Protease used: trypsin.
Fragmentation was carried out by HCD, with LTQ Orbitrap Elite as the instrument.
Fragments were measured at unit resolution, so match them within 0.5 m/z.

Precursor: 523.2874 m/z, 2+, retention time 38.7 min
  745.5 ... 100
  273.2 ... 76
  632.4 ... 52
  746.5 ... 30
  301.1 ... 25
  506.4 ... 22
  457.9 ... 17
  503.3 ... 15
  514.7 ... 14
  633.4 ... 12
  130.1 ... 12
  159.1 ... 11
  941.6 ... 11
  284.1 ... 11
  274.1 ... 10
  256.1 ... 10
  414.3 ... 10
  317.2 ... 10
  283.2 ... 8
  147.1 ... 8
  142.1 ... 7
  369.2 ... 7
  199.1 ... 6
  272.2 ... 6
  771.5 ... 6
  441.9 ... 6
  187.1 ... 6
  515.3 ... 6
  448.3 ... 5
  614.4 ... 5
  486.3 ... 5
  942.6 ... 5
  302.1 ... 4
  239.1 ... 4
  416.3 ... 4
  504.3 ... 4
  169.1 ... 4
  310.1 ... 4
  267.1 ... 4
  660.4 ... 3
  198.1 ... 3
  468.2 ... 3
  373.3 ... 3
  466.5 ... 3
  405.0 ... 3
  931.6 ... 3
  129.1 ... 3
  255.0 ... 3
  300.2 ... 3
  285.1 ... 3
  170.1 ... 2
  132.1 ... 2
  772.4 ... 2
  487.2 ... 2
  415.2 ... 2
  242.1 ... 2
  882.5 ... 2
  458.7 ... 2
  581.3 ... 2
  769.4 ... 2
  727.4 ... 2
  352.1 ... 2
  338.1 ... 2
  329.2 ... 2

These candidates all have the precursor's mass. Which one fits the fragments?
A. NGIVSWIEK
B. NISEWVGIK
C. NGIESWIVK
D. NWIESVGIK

Final answer: D, NWIESVGIK. Ion matches (b and y): 4 for A, 6 for B, 7 for C and 11 for D.

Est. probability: 0.99
Peak assignments: 129.1 -> y_1-H2O; 130.1 -> y_1-NH3; 147.1 -> y_1; 159.1 -> W immonium; 273.2 -> a_2; 283.2 -> b_2-H2O; 284.1 -> b_2-NH3; 300.2 -> y_3-NH3; 301.1 -> b_2; 317.2 -> y_3; 373.3 -> y_7^2; 414.3 -> b_3; 415.2 -> b_3 13C; 416.3 -> y_4; 486.3 -> y_5-NH3; 503.3 -> y_5; 504.3 -> y_5 13C; 614.4 -> y_6-H2O; 632.4 -> y_6; 633.4 -> y_6 13C; 727.4 -> y_7-H2O; 745.5 -> y_7; 746.5 -> y_7 13C; 769.4 -> b_7-NH3; 882.5 -> b_8-NH3; 931.6 -> y_8